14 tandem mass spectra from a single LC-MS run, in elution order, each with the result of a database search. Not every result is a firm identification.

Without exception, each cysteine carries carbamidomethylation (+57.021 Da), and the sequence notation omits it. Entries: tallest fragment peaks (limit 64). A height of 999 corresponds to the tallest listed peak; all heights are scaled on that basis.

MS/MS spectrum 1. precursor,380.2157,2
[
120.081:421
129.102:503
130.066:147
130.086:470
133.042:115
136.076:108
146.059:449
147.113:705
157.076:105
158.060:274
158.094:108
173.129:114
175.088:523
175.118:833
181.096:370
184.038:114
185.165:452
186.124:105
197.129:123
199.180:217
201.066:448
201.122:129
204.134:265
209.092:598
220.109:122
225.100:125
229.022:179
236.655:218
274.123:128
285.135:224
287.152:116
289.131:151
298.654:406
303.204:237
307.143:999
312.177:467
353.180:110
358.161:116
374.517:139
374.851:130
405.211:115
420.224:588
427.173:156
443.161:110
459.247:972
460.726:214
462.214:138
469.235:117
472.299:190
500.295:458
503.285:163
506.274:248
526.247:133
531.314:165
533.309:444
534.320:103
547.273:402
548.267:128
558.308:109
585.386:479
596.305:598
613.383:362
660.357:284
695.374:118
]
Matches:
  VLEDVGK | 0.60
  VEVEVGK | 0.20
  anything else | 0.20
The evidence is split between these peptides.
Ion assignments, taking the likeliest candidate: y1 at 147.11, y1-H2O at 129.10, y1-NH3 at 130.09, a2 at 185.17, y5 at 547.27, y6 at 660.36, y2 at 204.13, y3 at 303.20, y2-H2O at 186.12

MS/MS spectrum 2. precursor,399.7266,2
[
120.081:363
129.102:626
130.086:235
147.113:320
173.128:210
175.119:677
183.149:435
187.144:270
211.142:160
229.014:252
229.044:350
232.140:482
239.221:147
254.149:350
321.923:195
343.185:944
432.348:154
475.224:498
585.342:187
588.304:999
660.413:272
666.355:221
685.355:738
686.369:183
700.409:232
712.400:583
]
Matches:
  LPLENGR | 0.85
  anything else | 0.15
Chemical formula: C34H59N11O11 | Theoretical neutral mass: 797.4396 Da | Precursor error: -1.1 ppm | Matched intensity: 49%
Ion assignments: y5 at 588.30, y6^2+ at 343.19, y6 at 685.36, y1 at 175.12, y4 at 475.22, y2 at 232.14, a2 at 183.15, b2 at 211.14

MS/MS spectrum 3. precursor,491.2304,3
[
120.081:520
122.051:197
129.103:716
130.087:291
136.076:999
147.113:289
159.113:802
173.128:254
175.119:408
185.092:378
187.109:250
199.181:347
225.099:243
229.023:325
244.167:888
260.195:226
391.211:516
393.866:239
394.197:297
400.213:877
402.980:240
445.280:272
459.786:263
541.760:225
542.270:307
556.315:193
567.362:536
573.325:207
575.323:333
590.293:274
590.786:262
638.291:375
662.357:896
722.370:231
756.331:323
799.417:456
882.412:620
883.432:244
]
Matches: no peptide assigned

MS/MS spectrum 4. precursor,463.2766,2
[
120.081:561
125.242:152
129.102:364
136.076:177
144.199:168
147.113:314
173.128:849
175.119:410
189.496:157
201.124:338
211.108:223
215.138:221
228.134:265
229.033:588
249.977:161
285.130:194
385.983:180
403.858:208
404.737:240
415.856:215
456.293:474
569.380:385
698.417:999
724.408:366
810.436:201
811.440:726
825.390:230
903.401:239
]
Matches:
  VQELPLAR | 0.85
  anything else | 0.15
Chemical formula: C41H72N12O12 | Theoretical neutral mass: 924.5393 Da | Precursor error: -0.7 ppm | Matched intensity: 31%
Ion assignments: y6 at 698.42, y4 at 456.29, y1 at 175.12, y5 at 569.38, b2 at 228.13, y7-H2O^2+ at 404.74, b2-NH3 at 211.11

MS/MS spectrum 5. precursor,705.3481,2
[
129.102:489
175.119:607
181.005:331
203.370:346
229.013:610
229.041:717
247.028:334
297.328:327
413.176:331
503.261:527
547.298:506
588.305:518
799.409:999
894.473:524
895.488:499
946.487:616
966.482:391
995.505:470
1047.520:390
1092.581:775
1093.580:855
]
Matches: not identified

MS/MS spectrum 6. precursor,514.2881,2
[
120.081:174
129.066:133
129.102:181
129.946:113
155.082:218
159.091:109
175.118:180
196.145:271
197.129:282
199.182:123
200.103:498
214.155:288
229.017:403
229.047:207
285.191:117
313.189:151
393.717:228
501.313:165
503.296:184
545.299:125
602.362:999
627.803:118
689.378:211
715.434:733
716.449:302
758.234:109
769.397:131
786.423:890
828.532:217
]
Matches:
  QLPWVQTR | 0.85
  anything else | 0.15
Chemical formula: C47H74N14O12 | Theoretical neutral mass: 1026.5611 Da | Precursor error: +0.6 ppm | Matched intensity: 28%
Ion assignments: y6 at 786.42, a2 at 214.16, y6^2+ at 393.72, y5 at 689.38, y4 at 503.30, y1 at 175.12, y6-NH3 at 769.40, immonium W at 159.09
Probably mixed in: GAALITAVGVR [z=2] - b2 at 129.07, b3 at 200.10, b4 at 313.19, y5 at 501.31, y6 at 602.36, y8 at 828.53

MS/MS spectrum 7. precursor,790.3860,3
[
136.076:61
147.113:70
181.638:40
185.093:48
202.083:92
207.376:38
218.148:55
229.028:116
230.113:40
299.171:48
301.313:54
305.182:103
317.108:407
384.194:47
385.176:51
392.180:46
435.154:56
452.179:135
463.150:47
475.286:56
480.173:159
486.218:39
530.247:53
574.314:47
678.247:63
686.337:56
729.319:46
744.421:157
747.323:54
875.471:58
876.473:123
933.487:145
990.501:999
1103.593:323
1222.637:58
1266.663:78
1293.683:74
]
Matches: none found

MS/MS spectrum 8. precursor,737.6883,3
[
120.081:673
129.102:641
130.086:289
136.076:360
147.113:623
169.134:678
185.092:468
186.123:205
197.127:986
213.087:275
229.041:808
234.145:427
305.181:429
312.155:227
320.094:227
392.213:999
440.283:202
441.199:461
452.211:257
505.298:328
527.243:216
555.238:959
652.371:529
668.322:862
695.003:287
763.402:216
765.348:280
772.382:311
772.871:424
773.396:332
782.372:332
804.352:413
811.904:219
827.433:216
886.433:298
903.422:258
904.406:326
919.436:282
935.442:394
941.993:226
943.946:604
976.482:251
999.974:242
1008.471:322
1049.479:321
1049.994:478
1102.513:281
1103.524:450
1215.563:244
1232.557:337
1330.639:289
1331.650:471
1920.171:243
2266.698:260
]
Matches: unidentified

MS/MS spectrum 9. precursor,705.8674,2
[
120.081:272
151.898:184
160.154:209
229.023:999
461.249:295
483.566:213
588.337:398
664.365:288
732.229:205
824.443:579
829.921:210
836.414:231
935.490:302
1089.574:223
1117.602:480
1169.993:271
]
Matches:
  GFTAVVGDFGLAEK | 0.60
  anything else | 0.40
Ion assignments: y9 at 935.49, y6 at 664.37, immonium F at 120.08, y8 at 836.41

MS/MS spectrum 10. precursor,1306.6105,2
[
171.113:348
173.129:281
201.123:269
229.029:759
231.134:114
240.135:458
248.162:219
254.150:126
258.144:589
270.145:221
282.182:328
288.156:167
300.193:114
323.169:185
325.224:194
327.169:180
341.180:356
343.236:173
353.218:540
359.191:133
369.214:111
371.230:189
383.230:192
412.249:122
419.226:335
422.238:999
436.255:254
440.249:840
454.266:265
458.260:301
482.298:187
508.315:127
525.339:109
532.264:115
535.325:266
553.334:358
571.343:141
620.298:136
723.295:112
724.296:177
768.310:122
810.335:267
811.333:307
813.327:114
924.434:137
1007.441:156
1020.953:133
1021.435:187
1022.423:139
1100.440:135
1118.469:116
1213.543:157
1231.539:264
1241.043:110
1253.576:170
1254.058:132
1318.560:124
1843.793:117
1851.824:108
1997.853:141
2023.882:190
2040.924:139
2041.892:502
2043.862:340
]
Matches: unidentified

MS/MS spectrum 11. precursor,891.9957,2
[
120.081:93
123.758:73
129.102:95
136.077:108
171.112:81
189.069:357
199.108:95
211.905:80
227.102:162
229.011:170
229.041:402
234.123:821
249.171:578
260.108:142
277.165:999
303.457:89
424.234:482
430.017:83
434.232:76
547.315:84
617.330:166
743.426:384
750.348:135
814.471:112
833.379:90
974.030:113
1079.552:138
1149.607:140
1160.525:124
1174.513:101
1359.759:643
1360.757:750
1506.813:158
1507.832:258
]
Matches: unidentified

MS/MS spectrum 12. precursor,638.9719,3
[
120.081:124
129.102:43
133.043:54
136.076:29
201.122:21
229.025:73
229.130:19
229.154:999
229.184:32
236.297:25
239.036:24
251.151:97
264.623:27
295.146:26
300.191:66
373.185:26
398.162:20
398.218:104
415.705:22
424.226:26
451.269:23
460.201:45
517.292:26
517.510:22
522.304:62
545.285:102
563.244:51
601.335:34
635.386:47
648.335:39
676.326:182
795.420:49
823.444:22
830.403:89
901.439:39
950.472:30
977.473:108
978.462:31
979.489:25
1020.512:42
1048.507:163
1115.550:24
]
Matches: no reliable match

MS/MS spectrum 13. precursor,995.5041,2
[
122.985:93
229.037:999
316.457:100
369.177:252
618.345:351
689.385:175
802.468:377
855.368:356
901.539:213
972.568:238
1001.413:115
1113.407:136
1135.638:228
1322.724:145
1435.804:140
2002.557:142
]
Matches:
  [Gln->pyro-Glu]-QGDIGTNWYAVLAGSLDVK | 0.90
Chemical formula: C90H136N22O29 | Theoretical neutral mass: 1988.9844 Da | Precursor error: +4.7 ppm | Matched intensity: 51%
Ion assignments: y8 at 802.47, b8 at 855.37, y6 at 618.35, y10 at 972.57, y11 at 1135.64, y9 at 901.54, y7 at 689.39, b9-NH3 at 1001.41

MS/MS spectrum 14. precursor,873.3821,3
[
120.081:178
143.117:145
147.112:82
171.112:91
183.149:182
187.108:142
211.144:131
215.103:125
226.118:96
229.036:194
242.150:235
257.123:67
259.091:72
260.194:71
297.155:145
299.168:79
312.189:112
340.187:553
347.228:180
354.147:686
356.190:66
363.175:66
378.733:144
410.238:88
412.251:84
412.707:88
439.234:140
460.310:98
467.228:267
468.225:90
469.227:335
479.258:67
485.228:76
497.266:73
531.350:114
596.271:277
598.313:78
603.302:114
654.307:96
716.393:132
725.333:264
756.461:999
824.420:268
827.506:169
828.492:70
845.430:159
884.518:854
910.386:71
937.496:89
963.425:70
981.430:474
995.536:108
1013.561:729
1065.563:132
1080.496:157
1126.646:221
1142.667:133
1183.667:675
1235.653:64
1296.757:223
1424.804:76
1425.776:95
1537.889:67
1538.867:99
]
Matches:
  DVLDCVVDEMDFSTM[Oxidation]ELDEALR | 0.40
  DVLDCVVDEM[Oxidation]DFSTMELDEALR | 0.15
  anything else | 0.45
Too few site-determining ions to place the modification firmly.
Ion assignments, taking the likeliest candidate: immonium F at 120.08, y7 at 845.43, a2 at 187.11, y6 at 716.39, b2 at 215.10, y5 at 603.30

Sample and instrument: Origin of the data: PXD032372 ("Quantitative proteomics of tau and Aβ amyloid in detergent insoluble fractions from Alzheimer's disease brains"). organism=Homo sapiens. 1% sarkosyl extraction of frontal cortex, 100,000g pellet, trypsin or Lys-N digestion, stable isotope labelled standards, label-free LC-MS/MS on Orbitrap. The sample: material: frontal cortex; clinical group: Alzheimer's disease. Enzymatic digestion was performed using trypsin. Instrument and fragmentation method: Orbitrap Eclipse, HCD.